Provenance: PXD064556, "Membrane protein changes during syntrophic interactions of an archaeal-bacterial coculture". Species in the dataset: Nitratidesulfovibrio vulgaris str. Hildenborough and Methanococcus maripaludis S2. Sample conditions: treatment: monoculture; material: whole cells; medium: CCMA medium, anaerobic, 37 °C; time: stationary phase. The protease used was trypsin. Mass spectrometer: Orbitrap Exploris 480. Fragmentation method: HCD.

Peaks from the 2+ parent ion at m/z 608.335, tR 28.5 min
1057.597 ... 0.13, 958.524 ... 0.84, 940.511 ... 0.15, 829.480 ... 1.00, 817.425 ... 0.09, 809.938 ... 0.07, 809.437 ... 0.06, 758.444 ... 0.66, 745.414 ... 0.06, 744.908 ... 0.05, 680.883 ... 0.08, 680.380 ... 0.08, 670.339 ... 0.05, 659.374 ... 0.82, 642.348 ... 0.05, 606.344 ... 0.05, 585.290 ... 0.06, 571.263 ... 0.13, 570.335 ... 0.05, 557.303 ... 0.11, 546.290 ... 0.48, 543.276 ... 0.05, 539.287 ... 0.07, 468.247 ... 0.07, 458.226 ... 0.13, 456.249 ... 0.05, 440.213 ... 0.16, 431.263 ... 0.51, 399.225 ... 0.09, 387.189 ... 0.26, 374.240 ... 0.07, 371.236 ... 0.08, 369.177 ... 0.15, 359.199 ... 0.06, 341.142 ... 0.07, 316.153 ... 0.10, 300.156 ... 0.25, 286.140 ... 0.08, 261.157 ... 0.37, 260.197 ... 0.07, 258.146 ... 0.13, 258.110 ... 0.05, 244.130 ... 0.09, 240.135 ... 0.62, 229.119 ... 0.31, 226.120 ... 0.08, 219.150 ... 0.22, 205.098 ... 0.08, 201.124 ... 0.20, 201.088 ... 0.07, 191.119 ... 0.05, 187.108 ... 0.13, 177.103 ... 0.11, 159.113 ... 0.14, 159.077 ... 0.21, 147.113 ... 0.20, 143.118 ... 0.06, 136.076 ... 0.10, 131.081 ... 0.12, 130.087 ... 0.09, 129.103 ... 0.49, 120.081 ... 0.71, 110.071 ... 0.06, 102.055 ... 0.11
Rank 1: ASVEAVIDGINK, probability 99%
Modified residues: none; Formula: C52H90N14O19; Monoisotopic mass: 1214.6507 Da; Share of listed intensity explained: 76%; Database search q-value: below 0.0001; Protein match: 2-isopropylmalate synthase (leuA, Q6LYC8); Organism: Methanococcus maripaludis
Fragment matches: y(1) 147.11 | y(2) 261.16 | y(3) 374.24 | y(4) 431.26 | y(5) 546.29 | y(6) 659.37 | y(7) 758.44 | y(8) 829.48 | y(9) 958.52 | y(10) 1057.60 | b(2) 159.08 | b(3) 258.15 | b(4) 387.19 | b(5) 458.23 | y(1)-H2O 129.10 | y(1)-NH3 130.09 | y(2)-NH3 244.13 | y(6)-NH3 642.35 | y(9)-H2O 940.51 | b(3)-H2O 240.14 | b(4)-H2O 369.18 | b(5)-H2O 440.21 | b(6)-H2O 539.29 | a(2) 131.08 | internal SV-CO 159.11 | internal SV 187.11 | internal EA 201.09 | internal VE-CO 201.12 | internal VE 229.12 | internal IDG 286.14 | internal VEA 300.16 | internal SVE 316.15 | internal VEAV 399.23 | imm(E) 102.06